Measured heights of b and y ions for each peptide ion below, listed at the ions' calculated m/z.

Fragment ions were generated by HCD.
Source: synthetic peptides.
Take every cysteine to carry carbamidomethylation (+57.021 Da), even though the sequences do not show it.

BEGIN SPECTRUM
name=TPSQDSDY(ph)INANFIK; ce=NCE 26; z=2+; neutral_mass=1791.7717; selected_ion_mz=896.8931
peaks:
{1594.678, 100} y13,
{1379.588, 410} y11,
{1272.478, 80} b11,
{1264.561, 510} y10,
{1177.529, 110} y9,
{1087.398, 120} b9,
{1062.502, 110} y8,
{974.314, 90} b8,
{846.369, 1000} y14^2,
{819.472, 110} y7,
{797.843, 300} y13^2,
{731.284, 120} b7,
{706.388, 270} y6,
{592.345, 80} y5,
{529.225, 370} b5,
{521.308, 250} y4,
{414.198, 130} b4,
{407.265, 250} y3,
{286.140, 90} b3,
{260.197, 140} y2,
{199.108, 140} b2,
{147.113, 230} y1
END SPECTRUM

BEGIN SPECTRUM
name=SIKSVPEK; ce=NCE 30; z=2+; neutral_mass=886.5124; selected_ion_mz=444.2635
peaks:
{741.414, 50} b7,
{687.404, 960} y6,
{559.309, 540} y5,
{515.319, 160} b5,
{472.277, 120} y4,
{416.250, 70} b4,
{400.747, 80} y7^2,
{373.208, 1000} y3,
{344.205, 470} y6^2,
{329.218, 40} b3,
{306.689, 20} b6^2,
{276.155, 70} y2,
{201.123, 190} b2,
{147.113, 350} y1
END SPECTRUM

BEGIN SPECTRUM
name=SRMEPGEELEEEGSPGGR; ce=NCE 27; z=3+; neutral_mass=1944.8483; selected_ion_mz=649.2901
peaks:
{1288.565, 60} y12,
{1287.552, 90} b11,
{1159.523, 160} y11,
{1158.510, 260} b10,
{1030.480, 220} y10,
{1029.467, 410} b9,
{917.396, 670} y9,
{916.383, 780} b8,
{788.353, 710} y8,
{787.340, 310} b7,
{780.828, 50} b14^2,
{737.312, 80} b13^2,
{721.823, 40} y14^2,
{708.801, 90} b12^2,
{659.311, 610} y7,
{658.298, 90} b6,
{644.786, 100} y12^2,
{644.280, 210} b11^2,
{601.276, 90} b5,
{580.265, 150} y11^2,
{579.758, 280} b10^2,
{530.268, 1000} y6,
{515.744, 140} y10^2,
{515.237, 200} b9^2,
{504.223, 450} b4,
{473.247, 190} y5,
{459.202, 150} y9^2,
{458.695, 290} b8^2,
{394.680, 50} y8^2,
{394.174, 100} b7^2,
{386.215, 630} y4,
{330.159, 20} y7^2,
{289.162, 80} y3,
{244.140, 30} b2,
{237.127, 20} y5^2,
{232.140, 30} y2,
{193.611, 150} y4^2,
{175.119, 50} y1
END SPECTRUM

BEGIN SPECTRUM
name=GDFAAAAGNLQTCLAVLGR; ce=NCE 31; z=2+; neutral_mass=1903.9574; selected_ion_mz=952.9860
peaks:
{1514.811, 150} y15,
{1443.774, 380} y14,
{1372.737, 700} y13,
{1301.699, 1000} y12,
{1244.678, 280} y11,
{1130.635, 350} y10,
{1017.551, 630} y9,
{889.492, 570} y8,
{888.421, 110} b10,
{788.445, 250} y7,
{775.337, 30} b9,
{661.294, 70} b8,
{628.414, 150} y6,
{604.273, 220} b7,
{533.235, 420} b6,
{515.330, 330} y5,
{462.198, 440} b5,
{444.293, 380} y4,
{391.161, 330} b4,
{345.224, 760} y3,
{320.124, 430} b3,
{232.140, 550} y2,
{175.119, 140} y1
END SPECTRUM

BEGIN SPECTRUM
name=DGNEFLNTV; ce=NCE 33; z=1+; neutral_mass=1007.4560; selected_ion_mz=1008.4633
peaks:
{790.337, 30} b7,
{676.294, 140} b6,
{563.210, 400} b5,
{446.261, 20} y4,
{416.141, 1000} b4,
{333.177, 60} y3,
{287.099, 700} b3,
{219.134, 130} y2,
{173.056, 140} b2
END SPECTRUM

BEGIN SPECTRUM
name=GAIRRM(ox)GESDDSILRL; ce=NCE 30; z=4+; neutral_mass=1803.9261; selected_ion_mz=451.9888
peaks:
{716.430, 10} y6,
{646.288, 390} b12^2,
{602.772, 650} b11^2,
{601.403, 70} y5,
{583.309, 10} y15^3,
{545.259, 260} b10^2,
{514.371, 190} y4,
{487.745, 50} b9^2,
{444.229, 40} b8^2,
{401.287, 1000} y3,
{288.203, 270} y2,
{257.689, 20} y4^2,
{201.147, 20} y3^2,
{132.102, 60} y1
END SPECTRUM

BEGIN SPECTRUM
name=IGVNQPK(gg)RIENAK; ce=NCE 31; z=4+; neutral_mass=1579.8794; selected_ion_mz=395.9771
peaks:
{1069.611, 130} y8,
{972.559, 20} y7,
{730.421, 30} y6,
{705.894, 50} y11^2,
{656.360, 520} y10^2,
{599.339, 160} y9^2,
{574.320, 20} y5,
{535.309, 1000} y8^2,
{512.283, 20} b5,
{486.783, 40} y7^2,
{478.932, 20} b12^3,
{470.932, 30} y11^3,
{461.235, 50} y4,
{426.240, 130} b7^2,
{399.895, 10} y9^3,
{384.224, 50} b4,
{365.714, 40} y6^2,
{357.209, 60} y8^3,
{332.193, 60} y3,
{270.181, 30} b3,
{218.150, 70} y2,
{171.113, 80} b2,
{147.113, 130} y1
END SPECTRUM

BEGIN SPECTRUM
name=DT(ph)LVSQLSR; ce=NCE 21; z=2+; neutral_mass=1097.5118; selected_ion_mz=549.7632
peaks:
{837.375, 20} b7,
{802.478, 120} y7,
{689.394, 460} y6,
{596.233, 20} b5,
{590.326, 1000} y5,
{509.201, 250} b4,
{503.294, 90} y4,
{410.132, 120} b3,
{401.743, 20} y7^2,
{375.235, 90} y3,
{297.048, 70} b2,
{262.151, 100} y2,
{175.119, 30} y1
END SPECTRUM

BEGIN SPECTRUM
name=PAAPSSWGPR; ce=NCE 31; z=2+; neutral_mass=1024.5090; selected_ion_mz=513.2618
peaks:
{928.464, 310} y9,
{857.426, 430} y8,
{786.389, 1000} y7,
{689.337, 100} y6,
{602.305, 40} y5,
{515.273, 40} y4,
{429.217, 120} y8^2,
{393.698, 210} y7^2,
{337.187, 10} b4,
{329.193, 40} y3,
{272.172, 40} y2,
{240.134, 480} b3,
{175.119, 80} y1,
{169.097, 600} b2
END SPECTRUM

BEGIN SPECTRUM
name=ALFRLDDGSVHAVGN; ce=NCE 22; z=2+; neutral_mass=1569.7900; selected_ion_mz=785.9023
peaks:
{1074.558, 71} b10,
{831.436, 143} b7,
{740.369, 143} y8,
{719.875, 357} b14^2,
{691.365, 1000} b13^2,
{641.831, 714} b12^2,
{606.312, 286} b11^2,
{497.247, 143} y5
END SPECTRUM